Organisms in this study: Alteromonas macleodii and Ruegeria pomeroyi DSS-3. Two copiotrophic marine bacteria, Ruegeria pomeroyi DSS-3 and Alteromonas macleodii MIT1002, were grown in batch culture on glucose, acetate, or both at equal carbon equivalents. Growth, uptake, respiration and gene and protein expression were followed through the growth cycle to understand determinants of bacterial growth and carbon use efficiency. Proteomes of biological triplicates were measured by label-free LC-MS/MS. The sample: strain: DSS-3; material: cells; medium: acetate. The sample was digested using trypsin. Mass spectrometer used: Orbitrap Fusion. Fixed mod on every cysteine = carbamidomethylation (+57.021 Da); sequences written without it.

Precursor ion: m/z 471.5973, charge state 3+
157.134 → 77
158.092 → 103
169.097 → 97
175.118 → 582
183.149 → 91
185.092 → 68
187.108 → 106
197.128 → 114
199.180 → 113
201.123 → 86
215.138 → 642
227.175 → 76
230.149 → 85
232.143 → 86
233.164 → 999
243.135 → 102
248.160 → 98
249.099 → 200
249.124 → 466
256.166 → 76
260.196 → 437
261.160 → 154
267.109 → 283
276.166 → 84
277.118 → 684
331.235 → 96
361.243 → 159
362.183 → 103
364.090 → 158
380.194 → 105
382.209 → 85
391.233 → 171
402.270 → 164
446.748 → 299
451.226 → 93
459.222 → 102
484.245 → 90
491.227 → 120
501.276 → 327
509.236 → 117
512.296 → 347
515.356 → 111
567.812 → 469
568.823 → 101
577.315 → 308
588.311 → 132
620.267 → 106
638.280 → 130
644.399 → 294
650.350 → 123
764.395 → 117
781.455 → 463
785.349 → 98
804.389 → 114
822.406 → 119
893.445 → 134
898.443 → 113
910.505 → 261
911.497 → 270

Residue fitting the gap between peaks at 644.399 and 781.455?
The residue matching the gap of 137.056 is histidine (H), residue mass 137.059.

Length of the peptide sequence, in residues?
It contains 12 residues.

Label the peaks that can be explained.
233.164 a2; 256.166 IAA internal; 260.196 y2; 261.160 b2; 331.235 y3; 362.183 LEH-H2O internal; 380.194 LEH internal; 391.233 y7^2+; 402.270 y4; 446.748 y8-H2O^2+; 509.236 ELEH internal; 512.296 y9^2+; 515.356 y5; 567.812 y10-H2O^2+; 644.399 y6; 650.350 y11^2+; 781.455 y7; 898.443 b7; 910.505 y8

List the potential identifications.
  LFELEHEIAALK (99%)